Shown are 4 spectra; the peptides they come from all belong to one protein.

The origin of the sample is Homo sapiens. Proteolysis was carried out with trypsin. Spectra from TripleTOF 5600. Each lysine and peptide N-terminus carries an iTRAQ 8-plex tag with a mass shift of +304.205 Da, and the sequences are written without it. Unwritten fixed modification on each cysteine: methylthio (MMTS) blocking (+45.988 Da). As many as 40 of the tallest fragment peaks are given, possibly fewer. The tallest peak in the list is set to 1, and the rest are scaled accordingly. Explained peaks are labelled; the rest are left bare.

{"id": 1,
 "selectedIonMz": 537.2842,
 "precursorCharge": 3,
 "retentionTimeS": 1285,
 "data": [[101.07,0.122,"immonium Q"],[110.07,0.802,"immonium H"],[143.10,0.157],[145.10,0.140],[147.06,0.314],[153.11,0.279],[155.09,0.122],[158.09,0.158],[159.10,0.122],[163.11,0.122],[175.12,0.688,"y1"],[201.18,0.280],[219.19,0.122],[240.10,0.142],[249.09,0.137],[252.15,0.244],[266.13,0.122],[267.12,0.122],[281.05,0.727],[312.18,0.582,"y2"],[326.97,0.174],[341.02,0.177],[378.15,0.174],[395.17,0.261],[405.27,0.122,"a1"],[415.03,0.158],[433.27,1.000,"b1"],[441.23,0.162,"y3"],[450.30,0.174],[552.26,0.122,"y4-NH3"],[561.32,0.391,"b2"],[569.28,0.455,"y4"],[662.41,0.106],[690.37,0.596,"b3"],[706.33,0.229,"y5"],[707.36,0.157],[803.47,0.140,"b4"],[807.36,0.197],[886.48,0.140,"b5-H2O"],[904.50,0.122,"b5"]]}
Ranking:
1) QQELTHQEHR (99%)

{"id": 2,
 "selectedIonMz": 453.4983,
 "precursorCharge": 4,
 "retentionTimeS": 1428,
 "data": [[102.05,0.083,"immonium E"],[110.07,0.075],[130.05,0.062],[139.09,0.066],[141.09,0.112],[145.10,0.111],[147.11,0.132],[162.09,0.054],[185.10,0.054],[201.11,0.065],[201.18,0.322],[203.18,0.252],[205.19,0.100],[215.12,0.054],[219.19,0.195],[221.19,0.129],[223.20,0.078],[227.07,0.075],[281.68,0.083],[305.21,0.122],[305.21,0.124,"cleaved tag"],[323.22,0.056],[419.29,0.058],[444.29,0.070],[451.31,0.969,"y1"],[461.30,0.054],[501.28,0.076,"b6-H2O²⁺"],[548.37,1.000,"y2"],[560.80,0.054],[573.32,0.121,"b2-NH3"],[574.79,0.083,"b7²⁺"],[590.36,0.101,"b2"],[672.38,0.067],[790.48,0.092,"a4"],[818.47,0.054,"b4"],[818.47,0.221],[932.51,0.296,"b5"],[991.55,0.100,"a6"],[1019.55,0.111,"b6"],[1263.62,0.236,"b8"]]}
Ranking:
1) REVENSEDPK (99%)

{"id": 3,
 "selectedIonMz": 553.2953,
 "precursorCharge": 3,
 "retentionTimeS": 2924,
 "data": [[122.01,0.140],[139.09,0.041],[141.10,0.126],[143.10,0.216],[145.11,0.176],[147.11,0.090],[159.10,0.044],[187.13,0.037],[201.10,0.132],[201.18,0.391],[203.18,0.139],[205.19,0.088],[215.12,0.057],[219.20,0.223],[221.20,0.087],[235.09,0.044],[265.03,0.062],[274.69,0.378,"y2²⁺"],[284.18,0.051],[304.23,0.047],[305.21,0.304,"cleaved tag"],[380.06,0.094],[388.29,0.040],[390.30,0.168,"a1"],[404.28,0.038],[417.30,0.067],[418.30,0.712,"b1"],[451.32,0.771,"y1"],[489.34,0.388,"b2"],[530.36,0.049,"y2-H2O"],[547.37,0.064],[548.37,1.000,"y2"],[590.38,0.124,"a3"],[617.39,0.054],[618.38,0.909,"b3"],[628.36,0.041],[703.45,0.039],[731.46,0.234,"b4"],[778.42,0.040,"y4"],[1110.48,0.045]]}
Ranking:
1) IAELCDDPK (99%)

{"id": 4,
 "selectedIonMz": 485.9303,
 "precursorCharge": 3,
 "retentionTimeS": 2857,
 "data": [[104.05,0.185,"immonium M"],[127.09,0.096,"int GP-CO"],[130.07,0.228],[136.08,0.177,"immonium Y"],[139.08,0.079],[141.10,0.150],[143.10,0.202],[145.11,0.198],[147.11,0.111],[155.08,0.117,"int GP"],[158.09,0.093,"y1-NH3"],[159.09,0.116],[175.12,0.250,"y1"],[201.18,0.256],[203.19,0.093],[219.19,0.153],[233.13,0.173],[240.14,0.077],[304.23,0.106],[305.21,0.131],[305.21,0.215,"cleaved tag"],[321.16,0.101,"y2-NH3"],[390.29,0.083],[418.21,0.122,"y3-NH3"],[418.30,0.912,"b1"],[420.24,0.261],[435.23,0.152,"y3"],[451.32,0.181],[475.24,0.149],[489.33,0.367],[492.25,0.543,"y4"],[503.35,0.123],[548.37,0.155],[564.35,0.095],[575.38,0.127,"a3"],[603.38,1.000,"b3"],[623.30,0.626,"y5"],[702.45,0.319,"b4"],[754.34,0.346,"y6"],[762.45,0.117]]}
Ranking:
1) LANVMMGPYR (99%)

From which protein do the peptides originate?
Vinculin (VCL, P18206).

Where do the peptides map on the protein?
QQELTHQEHR (179-188), IAELCDDPK (418-426), LANVMMGPYR (529-538), REVENSEDPK (769-778).

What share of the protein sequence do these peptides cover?
3% coverage, from 39 of 1134 residues.